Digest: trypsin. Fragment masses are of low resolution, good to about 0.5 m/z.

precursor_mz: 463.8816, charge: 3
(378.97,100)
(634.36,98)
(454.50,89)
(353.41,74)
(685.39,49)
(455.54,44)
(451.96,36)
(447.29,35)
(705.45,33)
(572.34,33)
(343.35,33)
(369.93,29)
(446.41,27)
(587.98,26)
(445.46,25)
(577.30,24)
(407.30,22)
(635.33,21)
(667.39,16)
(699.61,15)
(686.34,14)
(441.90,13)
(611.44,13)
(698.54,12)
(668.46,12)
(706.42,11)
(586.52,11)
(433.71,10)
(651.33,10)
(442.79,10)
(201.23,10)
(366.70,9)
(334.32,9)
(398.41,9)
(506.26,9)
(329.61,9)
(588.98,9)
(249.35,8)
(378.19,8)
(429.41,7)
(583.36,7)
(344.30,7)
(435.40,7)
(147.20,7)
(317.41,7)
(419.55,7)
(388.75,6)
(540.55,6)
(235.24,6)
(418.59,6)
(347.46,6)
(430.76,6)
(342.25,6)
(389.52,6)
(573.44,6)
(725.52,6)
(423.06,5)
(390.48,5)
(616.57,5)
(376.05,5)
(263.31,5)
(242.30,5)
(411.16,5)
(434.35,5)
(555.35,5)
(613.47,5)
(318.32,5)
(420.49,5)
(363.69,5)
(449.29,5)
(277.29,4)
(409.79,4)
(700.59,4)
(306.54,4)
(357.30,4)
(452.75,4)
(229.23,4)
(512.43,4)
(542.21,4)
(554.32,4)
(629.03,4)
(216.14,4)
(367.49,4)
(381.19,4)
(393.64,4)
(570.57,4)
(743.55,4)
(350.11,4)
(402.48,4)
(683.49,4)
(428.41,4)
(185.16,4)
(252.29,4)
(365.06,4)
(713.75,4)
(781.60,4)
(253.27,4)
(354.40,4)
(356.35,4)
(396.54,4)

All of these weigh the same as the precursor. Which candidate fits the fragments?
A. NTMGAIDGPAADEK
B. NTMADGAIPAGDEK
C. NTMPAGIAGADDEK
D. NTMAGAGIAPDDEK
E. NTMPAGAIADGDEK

Option: C; peptide: NTMPAGIAGADDEK.

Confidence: confident
Annotation:
- y1, 147.20
- b2, 216.14
- b7-H2O++, 334.32
- b7++, 343.35
- y7++, 353.41
- b8-H2O++, 369.93
- b8++, 378.97
- b9-H2O++, 398.41
- b9++, 407.30
- y4, 506.26
- b6-H2O, 554.32
- b6, 572.34
- b6 isotope, 573.44
- y5, 577.30
- y12++, 587.98
- y6, 634.36
- y6 isotope, 635.33
- b7-H2O, 667.39
- b7, 685.39
- b7 isotope, 686.34
- y7, 705.45
- y7 isotope, 706.42